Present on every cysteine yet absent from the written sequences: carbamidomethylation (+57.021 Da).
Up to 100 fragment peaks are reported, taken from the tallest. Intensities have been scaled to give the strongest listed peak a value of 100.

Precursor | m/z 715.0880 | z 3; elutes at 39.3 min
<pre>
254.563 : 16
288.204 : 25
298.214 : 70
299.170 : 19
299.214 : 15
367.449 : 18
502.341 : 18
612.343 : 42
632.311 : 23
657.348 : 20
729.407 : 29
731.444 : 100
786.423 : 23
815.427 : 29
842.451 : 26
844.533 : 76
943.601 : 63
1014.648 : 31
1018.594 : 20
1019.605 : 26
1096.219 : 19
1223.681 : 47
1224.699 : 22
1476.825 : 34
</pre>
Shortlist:
  AILVGTLPYNSAVLTQTLLR (high)
Chemical formula: C98H167N25O28; Theoretical neutral mass: 2142.2412 Da; Error: +0.4 ppm; Matched intensity: 54%; Measured neutral mass: 2142.242 Da; Stretches of unproven order: A1-L3, V4-S11, T15-Q16, T17-L18, L19-R20
Fragment annotation: 288.204: y(2), 298.214: b(3), 502.341: y(4), 632.311: internal PYNSAV, 729.407: y(13)-H2O^2, 731.444: y(6), 844.533: y(7), 943.601: y(8), 1014.648: y(9)

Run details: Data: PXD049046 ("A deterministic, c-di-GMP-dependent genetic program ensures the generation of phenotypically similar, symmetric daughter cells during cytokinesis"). Sample source (organism): Myxococcus xanthus. Conditions of this sample: material: cells; treatment: biotin 100 µM and cephalexin 35 µg/ml; time: 4 h; medium: 1% CTT liquid medium; extract: streptavidin enrichment of biotinylated proteins, on-bead tryptic digest. The digest was prepared with trypsin. These are HCD spectra acquired on Orbitrap Exploris 480.